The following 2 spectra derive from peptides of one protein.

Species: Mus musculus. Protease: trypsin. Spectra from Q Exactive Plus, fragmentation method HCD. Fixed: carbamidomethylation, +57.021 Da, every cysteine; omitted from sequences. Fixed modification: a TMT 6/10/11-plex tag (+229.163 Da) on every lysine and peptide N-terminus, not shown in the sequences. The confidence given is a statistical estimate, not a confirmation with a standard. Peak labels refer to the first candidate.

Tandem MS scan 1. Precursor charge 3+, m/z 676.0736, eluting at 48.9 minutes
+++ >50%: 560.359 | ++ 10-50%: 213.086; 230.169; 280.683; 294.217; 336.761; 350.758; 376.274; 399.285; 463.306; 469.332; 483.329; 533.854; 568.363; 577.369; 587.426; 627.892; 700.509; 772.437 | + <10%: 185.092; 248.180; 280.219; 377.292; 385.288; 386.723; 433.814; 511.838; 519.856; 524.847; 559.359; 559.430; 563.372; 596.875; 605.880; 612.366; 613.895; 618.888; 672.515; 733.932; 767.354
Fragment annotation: {"185.092": "internal PS", "213.086": "internal PD", "230.169": "cleaved tag", "280.683": "y3++", "294.217": "b1++", "350.758": "b2++", "376.274": "y1", "386.723": "y5++", "399.285": "b3++", "463.306": "y2", "483.329": "b5++", "524.847": "b6-H2O++", "533.854": "b6++", "559.430": "a1", "560.359": "y3", "568.363": "b7-H2O++", "577.369": "b7++", "587.426": "b1", "618.888": "b8-H2O++", "627.892": "b8++", "672.515": "a2", "700.509": "b2", "733.932": "b10++", "772.437": "y5"}
What it could be:
1) KLPPATSTPDPSK (confidence 99%)

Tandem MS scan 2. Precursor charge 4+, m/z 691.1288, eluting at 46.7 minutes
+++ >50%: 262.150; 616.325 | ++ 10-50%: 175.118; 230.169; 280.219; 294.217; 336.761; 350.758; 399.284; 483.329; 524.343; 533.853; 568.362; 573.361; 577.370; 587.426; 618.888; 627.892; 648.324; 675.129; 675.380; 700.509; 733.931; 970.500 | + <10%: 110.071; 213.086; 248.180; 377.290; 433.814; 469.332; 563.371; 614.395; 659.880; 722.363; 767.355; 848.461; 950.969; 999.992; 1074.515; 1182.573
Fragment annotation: {"175.118": "y1", "213.086": "internal PD", "230.169": "cleaved tag", "262.150": "y2", "294.217": "b1++", "350.758": "b2++", "399.284": "b3++", "483.329": "b5++", "533.853": "b6++", "568.362": "b7-H2O++", "577.370": "b7++", "587.426": "b1", "616.325": "y9-CH4SO++", "618.888": "b8-H2O++", "627.892": "b8++", "648.324": "y9++", "675.129": "parent-CH4SO++++", "675.380": "parent-CH4SO++++ isotope", "700.509": "b2", "733.931": "b10++"}
What it could be:
1) KLPPATSTPDPSKTEM(+15.99)DSR (confidence 99%)

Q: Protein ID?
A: SH3 domain-containing kinase-binding protein 1 (Sh3kbp1, Q8R550).

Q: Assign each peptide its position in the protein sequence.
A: KLPPATSTPDPSK (291-303), KLPPATSTPDPSKTEMDSR (291-309).

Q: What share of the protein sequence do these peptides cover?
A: The sequence coverage is 19 of 709 residues, equal to 3%.